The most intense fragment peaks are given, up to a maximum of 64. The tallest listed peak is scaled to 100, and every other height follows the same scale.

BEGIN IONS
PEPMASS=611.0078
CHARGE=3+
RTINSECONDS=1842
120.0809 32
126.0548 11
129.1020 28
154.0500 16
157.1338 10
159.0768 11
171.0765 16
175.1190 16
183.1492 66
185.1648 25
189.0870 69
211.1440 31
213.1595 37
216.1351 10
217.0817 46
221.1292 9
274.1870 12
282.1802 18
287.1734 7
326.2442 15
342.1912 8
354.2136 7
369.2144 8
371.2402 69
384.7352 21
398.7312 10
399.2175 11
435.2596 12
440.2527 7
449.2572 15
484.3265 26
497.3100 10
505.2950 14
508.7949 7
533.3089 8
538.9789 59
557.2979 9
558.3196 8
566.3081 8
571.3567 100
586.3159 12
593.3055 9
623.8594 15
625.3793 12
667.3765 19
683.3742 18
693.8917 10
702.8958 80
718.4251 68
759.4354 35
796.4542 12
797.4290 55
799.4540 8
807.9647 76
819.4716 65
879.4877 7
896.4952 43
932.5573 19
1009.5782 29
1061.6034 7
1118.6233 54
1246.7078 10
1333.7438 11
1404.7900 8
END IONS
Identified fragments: 175.1190 -> y(1), 274.1870 -> y(2), 371.2402 -> y(3), 484.3265 -> y(4), 571.3567 -> y(5), 718.4251 -> y(6), 819.4716 -> y(7), 932.5573 -> y(8), 1061.6034 -> y(9), 1118.6233 -> y(10), 1246.7078 -> y(11), 623.8594 -> y(11) 2+, 1333.7438 -> y(12), 667.3765 -> y(12) 2+, 1404.7900 -> y(13), 702.8958 -> y(13) 2+, 759.4354 -> y(14) 2+, 807.9647 -> y(15) 2+, 538.9789 -> y(15) 3+, 217.0817 -> b(2), 557.2979 -> b(11) 2+, 354.2136 -> y(3)-NH3, 693.8917 -> y(13)-H2O 2+, 799.4540 -> y(15)-NH3 2+, 189.0870 -> a(2), 159.0768 -> internal AS, 183.1492 -> internal PI-CO, 211.1440 -> internal PI, 216.1351 -> internal SK, 282.1802 -> internal PIA, 287.1734 -> internal ASK, 369.2144 -> internal PIAS, 497.3100 -> internal PIASK, 120.0809 -> immonium F
Sequence: SEPIASKGEITFSLPVR
Posterior probability: 0.90
Could also be: none in contention
PTMs: none
Molecular formula: C82H135N21O26
Theoretical neutral mass: 1829.9887 Da
Precursor error: +7.0 ppm
Explained intensity: 69%
Cleavages seen: 15 of 16
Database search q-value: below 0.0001
Organism: Akkermansia muciniphila
Order not shown by the fragments: S1-E2
Apparently also in the isolation window: VLIVGDILHSR (2+), giving 213.1595 -> b(2), 326.2442 -> b(3), 625.3793 -> y(5), 797.4290 -> y(7), 896.4952 -> y(8), 1009.5782 -> y(9)

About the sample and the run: Taxonomy: Akkermansia muciniphila ATCC BAA-835. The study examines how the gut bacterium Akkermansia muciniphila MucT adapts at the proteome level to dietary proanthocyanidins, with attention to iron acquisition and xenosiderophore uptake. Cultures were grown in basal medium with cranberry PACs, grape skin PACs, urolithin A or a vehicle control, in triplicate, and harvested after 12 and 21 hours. Sample details: strain: MucT (ATCC BAA-835); material: cells; medium: basal medium; treatment: vehicle control; time: 12 h. Digestion protease: trypsin. The mass spectrometer used was Orbitrap Exploris 480, with HCD as the fragmentation method.